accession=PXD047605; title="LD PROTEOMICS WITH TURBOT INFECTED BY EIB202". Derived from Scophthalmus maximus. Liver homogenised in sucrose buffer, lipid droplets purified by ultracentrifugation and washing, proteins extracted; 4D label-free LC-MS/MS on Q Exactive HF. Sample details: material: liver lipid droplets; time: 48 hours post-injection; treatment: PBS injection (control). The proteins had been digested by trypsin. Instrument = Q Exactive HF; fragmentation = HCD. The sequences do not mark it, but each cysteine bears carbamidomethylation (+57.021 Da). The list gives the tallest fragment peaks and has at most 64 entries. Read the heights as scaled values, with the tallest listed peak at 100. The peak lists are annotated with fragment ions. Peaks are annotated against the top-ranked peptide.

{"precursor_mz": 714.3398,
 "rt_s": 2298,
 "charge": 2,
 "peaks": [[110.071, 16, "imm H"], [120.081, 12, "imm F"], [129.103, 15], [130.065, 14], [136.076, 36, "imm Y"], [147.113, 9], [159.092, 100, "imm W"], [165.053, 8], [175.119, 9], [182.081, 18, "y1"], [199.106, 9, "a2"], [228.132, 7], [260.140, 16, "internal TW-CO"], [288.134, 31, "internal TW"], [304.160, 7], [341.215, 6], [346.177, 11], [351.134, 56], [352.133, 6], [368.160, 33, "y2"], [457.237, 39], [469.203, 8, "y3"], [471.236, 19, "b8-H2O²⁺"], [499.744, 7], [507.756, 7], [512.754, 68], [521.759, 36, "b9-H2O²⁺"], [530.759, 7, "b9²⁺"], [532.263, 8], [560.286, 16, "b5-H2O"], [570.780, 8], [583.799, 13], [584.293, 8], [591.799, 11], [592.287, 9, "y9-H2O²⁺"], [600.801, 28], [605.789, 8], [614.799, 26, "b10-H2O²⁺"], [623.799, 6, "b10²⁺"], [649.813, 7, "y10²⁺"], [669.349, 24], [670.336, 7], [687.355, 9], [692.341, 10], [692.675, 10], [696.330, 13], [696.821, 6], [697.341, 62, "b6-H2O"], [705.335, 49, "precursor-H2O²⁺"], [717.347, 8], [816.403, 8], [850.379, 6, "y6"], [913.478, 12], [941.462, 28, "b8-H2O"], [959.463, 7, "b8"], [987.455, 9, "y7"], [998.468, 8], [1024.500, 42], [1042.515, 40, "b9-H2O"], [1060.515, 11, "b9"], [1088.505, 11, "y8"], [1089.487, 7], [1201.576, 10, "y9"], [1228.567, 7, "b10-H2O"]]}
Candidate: EPLTHHPFTWY [0.99]
Mods: none
Formula: C70H90N16O17
Precursor mass error: -1.4 ppm
Bond coverage: 8 of 10
Specificity: one end was not made by the enzyme
Stretches of unproven order: H6-F8